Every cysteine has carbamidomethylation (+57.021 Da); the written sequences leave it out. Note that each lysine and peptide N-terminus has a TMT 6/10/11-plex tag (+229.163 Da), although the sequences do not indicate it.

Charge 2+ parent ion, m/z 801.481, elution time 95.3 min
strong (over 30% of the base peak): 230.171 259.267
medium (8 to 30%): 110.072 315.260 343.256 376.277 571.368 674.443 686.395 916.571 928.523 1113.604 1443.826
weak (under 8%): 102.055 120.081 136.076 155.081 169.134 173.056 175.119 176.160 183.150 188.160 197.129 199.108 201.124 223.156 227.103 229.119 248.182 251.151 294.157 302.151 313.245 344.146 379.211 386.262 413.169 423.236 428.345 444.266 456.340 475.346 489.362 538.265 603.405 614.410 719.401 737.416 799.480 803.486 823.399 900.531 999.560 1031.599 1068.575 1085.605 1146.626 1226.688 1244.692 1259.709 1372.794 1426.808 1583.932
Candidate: LLDDIEANLK (0.99)
Modified residues: only the fixed ones
Theoretical neutral mass: 1600.9442 Da
Intensity explained: 53%
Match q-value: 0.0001
From protein: HTH-type transcriptional regulator GlvR (glvR, P54717)
Location: 87-96
Protein's organism: Bacillus subtilis
Observed mass: 1600.947 Da
Order taken from the database: none
Labelled peaks: 376.277 -> y1, 489.362 -> y2, 603.405 -> y3, 674.443 -> y4, 803.486 -> y5, 916.571 -> y6, 1031.599 -> y7, 1146.626 -> y8, 1259.709 -> y9, 343.256 -> b1, 456.340 -> b2, 571.368 -> b3, 686.395 -> b4, 799.480 -> b5, 928.523 -> b6, 999.560 -> b7, 1113.604 -> b8, 1226.688 -> b9, 315.260 -> a1, 428.345 -> a2, 900.531 -> a6, 1085.605 -> a8, 201.124 -> int LD-CO, 229.119 -> int LD, 344.146 -> int LDD, 102.055 -> imm E, 230.171 -> cleaved tag

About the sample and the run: Biological source: Bacillus subtilis PY79. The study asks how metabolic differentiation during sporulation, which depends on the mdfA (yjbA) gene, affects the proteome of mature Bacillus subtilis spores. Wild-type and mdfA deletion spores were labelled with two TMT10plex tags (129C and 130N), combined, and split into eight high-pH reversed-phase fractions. Sample conditions: strain: PY79; material: mature spores; extract: high pH reversed-phase peptide fraction; fraction: 3. The proteins were cleaved with trypsin. The mass spectrometer used for acquisition was Orbitrap Fusion.